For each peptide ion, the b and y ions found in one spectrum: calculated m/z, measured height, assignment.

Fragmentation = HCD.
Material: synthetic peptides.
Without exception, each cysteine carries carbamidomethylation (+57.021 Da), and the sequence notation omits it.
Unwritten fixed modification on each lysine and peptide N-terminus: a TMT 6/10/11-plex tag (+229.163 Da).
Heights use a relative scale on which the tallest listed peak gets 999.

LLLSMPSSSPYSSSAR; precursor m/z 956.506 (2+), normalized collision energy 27
[
175.119 / 140 = y1;
246.156 / 20 = y2;
333.188 / 30 = y3;
343.254 / 749 = b1;
420.220 / 50 = y4;
456.338 / 789 = b2;
507.252 / 40 = y5;
563.262 / 20 = y11^2;
569.422 / 829 = b3;
656.454 / 629 = b4;
767.368 / 150 = y7;
787.495 / 949 = b5;
854.400 / 80 = y8;
971.580 / 50 = b7;
1028.464 / 40 = y10;
1058.612 / 40 = b8;
1125.517 / 999 = y11;
1256.558 / 170 = y12;
1343.590 / 290 = y13;
1456.674 / 160 = y14;
1569.758 / 120 = y15
]

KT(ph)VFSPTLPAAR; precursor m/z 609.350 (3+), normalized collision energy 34
[
175.119 / 579 = y1;
207.627 / 20 = y4^2;
246.156 / 30 = y2;
294.218 / 509 = b1^2;
317.193 / 20 = y3;
363.219 / 120 = y7^2;
384.725 / 999 = b2^2;
406.735 / 20 = y8^2;
414.246 / 400 = y4;
434.259 / 380 = b3^2;
507.793 / 360 = b4^2;
527.330 / 110 = y5;
551.309 / 170 = b5^2;
587.428 / 50 = b1;
628.378 / 160 = y6;
650.359 / 60 = b7^2;
706.901 / 110 = b8^2;
725.430 / 869 = y7;
790.946 / 40 = b10^2;
812.462 / 509 = y8;
959.531 / 709 = y9;
1058.599 / 460 = y10
]

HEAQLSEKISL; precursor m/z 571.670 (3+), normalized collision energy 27
[
110.071 / 68 = imm(H);
132.102 / 34 = y1;
219.134 / 152 = y2;
248.639 / 17 = b2^2;
284.158 / 68 = b3^2;
332.218 / 51 = y3;
348.187 / 999 = b4^2;
367.229 / 34 = b1;
404.729 / 474 = b5^2;
448.245 / 203 = b6^2;
453.279 / 17 = y6^2;
496.272 / 51 = b2;
509.821 / 34 = y7^2;
512.767 / 119 = b7^2;
567.309 / 203 = b3;
689.476 / 152 = y4;
691.396 / 491 = b8^2;
695.367 / 322 = b4;
747.938 / 203 = b9^2;
791.454 / 17 = b10^2;
808.451 / 85 = b5;
818.518 / 152 = y5;
905.551 / 305 = y6;
1018.635 / 68 = y7
]

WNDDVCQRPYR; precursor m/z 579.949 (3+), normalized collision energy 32
[
175.119 / 250 = y1;
218.121 / 10 = y3^2;
296.172 / 10 = y4^2;
360.201 / 40 = y5^2;
416.250 / 40 = b1;
435.235 / 180 = y3;
440.216 / 20 = y6^2;
489.751 / 999 = y7^2;
530.292 / 60 = b2;
547.264 / 340 = y8^2;
604.777 / 20 = y9^2;
645.319 / 230 = b3;
652.306 / 70 = b8^2;
661.799 / 60 = y10^2;
700.833 / 20 = b9^2;
760.346 / 669 = b4;
782.364 / 130 = b10^2;
859.415 / 110 = b5;
1019.445 / 30 = b6
]